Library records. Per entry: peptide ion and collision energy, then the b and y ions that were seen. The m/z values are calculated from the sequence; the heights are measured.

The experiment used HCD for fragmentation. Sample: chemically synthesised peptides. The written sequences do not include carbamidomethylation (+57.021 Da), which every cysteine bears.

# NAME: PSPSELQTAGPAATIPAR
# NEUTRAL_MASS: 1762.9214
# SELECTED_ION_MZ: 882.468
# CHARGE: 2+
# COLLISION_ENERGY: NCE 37
m/e,I,Annotation
175.119,29,y1
185.092,46,b2
343.209,53,y3
456.293,14,y4
796.468,32,y8
853.489,100,y9
924.526,62,y10
1025.574,93,y11
1153.632,68,y12
1266.716,33,y13
END

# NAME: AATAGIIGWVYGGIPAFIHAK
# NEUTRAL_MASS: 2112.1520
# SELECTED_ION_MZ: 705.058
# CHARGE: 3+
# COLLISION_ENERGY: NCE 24
m/e,I,Annotation
143.081,9,b2
147.113,3,y1
218.150,4,y2
244.129,11,b3
315.166,6,b4
355.209,4,y3
372.188,7,b5
392.229,57,y7++
468.293,6,y4
485.272,16,b6
587.324,8,y11++
598.356,10,b7
615.361,4,y5
636.859,4,y12++
655.377,6,b8
729.898,9,y13++
758.409,31,y14++
783.451,100,y7
814.951,35,y15++
841.457,7,b9
871.493,6,y16++
900.004,37,y17++
935.522,19,y18++
940.525,8,b10
953.557,7,y9
986.046,16,y19++
1010.578,21,y10
1173.641,25,y11
1217.631,9,b13
1272.710,5,y12
END

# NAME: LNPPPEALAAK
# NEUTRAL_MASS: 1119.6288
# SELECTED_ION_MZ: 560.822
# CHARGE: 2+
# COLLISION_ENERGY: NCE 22
m/e,I,Annotation
147.113,1,y1
218.150,1,y2
228.134,10,b2
289.187,1,y3
325.187,1,b3
350.205,1,y7++
398.732,1,y8++
402.271,1,y4
422.240,1,b4
447.258,100,y9++
473.308,1,y5
504.280,2,y10++
699.404,1,y7
719.372,1,b7
796.456,3,y8
893.509,14,y9
974.531,1,b10
END

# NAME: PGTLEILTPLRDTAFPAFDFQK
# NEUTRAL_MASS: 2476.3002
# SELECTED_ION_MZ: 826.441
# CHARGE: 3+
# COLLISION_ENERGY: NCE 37
m/e,I,Annotation
147.113,29,y1
155.081,71,b2
256.129,100,b3
275.171,19,y2
369.213,14,b4
422.240,32,y3
426.716,5,y7++
498.256,30,b5
537.267,15,y4
611.340,9,b6
684.335,12,y5
826.925,6,y14++
852.425,25,y7
END

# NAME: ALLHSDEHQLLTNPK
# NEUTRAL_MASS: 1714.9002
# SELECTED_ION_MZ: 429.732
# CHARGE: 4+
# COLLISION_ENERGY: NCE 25
m/e,I,Annotation
147.113,4,y1
185.128,9,b2
244.166,11,y2
344.502,3,b9+++
358.208,3,y3
459.256,17,y4
473.572,53,y12+++
511.267,100,y13+++
516.249,10,b9++
540.296,12,y9++
548.962,52,y14+++
572.340,17,y5
641.325,38,y11++
685.424,14,y6
709.855,15,y12++
813.483,5,y7
END

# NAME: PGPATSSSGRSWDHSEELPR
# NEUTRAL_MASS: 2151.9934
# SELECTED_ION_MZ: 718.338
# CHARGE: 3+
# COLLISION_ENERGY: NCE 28
m/e,I,Annotation
155.081,37,b2
175.119,8,y1
252.134,19,b3
272.172,9,y2
323.171,30,b4
385.256,8,y3
434.220,8,y7++
598.283,7,b7
643.341,10,y5
643.792,49,b13++
706.339,23,y11++
730.373,18,y6
734.850,10,y12++
755.837,8,b15++
778.366,21,y13++
820.358,9,b16++
821.882,34,y14++
865.398,88,y15++
867.432,50,y7
915.922,96,y16++
951.440,49,y17++
999.967,48,y18++
1028.478,100,y19++
END

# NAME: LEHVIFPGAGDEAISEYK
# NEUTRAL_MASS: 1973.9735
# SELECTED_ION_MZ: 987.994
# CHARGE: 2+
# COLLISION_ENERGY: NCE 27
m/e,I,Annotation
147.113,1,y1
243.134,1,b2
310.176,6,y2
380.193,42,b3
439.219,1,y3
479.261,51,b4
526.251,8,y4
592.345,44,b5
618.791,1,y12++
633.312,1,b12++
639.335,3,y5
668.830,2,b13++
692.325,1,y13++
710.372,4,y6
725.372,1,b14++
739.414,41,b6
836.466,1,b7
839.415,6,y7
866.931,25,y16++
893.488,1,b8
931.452,2,y17++
954.441,1,y8
964.525,2,b9
1011.463,5,y9
1082.500,3,y10
1136.573,1,b11
1139.521,10,y11
1236.574,100,y12
1265.616,1,b12
1336.653,2,b13
1383.643,57,y13
1449.737,4,b14
1496.727,43,y14
1595.795,12,y15
1665.812,2,b16
END

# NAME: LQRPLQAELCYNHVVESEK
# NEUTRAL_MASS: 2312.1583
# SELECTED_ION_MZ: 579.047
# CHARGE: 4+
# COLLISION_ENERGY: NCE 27
m/e,I,Annotation
147.113,23,y1
242.150,18,b2
304.698,10,b5++
363.187,8,y3
368.727,52,b6++
398.251,8,b3
404.245,24,b7++
468.767,18,b8++
492.230,8,y4
552.770,9,y9++
591.298,18,y5
608.388,28,b5
632.785,42,y10++
689.327,63,y11++
691.346,82,y17+++
723.025,9,b18+++
734.032,100,y18+++
753.848,40,y12++
789.367,78,y13++
936.526,12,b8
941.469,8,y8
END

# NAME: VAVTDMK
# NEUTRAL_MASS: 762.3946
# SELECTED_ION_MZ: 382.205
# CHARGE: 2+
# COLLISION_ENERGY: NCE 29
m/e,I,Annotation
147.113,26,y1
171.113,64,b2
270.181,3,b3
278.153,89,y2
297.152,1,y5++
393.180,27,y3
494.228,59,y4
593.296,92,y5
664.333,100,y6
END

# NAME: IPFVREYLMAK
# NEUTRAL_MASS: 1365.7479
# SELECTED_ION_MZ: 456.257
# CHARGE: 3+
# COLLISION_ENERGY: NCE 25
m/e,I,Annotation
147.113,6,y1
211.144,2,b2
218.150,3,y2
349.190,1,y3
453.248,2,b7++
455.744,1,y7++
462.274,1,y4
505.279,4,y8++
575.310,1,b9++
578.813,24,y9++
610.828,1,b10++
625.338,1,y5
627.339,100,y10++
905.488,2,b7
910.482,1,y7
1009.550,1,y8
END

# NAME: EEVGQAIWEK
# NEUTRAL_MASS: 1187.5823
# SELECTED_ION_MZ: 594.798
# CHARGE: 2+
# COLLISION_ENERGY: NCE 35
m/e,I,Annotation
147.113,99,y1
259.092,86,b2
276.155,27,y2
462.235,100,y3
575.319,32,y4
646.356,50,y5
774.414,24,y6
831.436,84,y7
930.504,22,y8
END

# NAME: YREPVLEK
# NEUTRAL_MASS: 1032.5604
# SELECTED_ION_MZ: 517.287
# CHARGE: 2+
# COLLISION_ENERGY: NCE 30
m/e,I,Annotation
147.113,100,y1
276.155,34,y2
293.184,6,y5++
320.172,9,b2
379.713,5,b6++
389.239,22,y3
449.214,14,b3
585.361,12,y5
645.336,63,b5
714.403,7,y6
758.420,66,b6
887.462,78,b7
END

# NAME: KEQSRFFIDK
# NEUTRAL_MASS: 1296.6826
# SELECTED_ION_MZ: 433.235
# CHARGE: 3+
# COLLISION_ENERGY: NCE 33
m/e,I,Annotation
147.113,84,y1
188.116,1,y3++
258.145,4,b2
262.140,77,y2
315.172,4,b5++
335.184,1,y5++
375.224,16,y3
386.203,1,b3
388.706,8,b6++
413.235,1,y6++
456.751,10,y7++
462.240,22,b7++
473.235,2,b4
518.782,9,b8++
520.780,32,y8++
522.292,7,y4
576.296,50,b9++
585.301,100,y9++
629.337,2,b5
669.361,4,y5
776.405,2,b6
825.462,1,y6
912.494,9,y7
923.473,6,b7
END

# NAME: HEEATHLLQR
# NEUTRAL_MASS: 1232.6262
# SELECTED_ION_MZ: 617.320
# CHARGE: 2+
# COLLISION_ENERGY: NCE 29
m/e,I,Annotation
175.119,47,y1
267.109,83,b2
416.262,10,y3
548.791,30,y9++
666.405,13,y5
838.489,11,y7
967.532,100,y8
1096.575,73,y9
END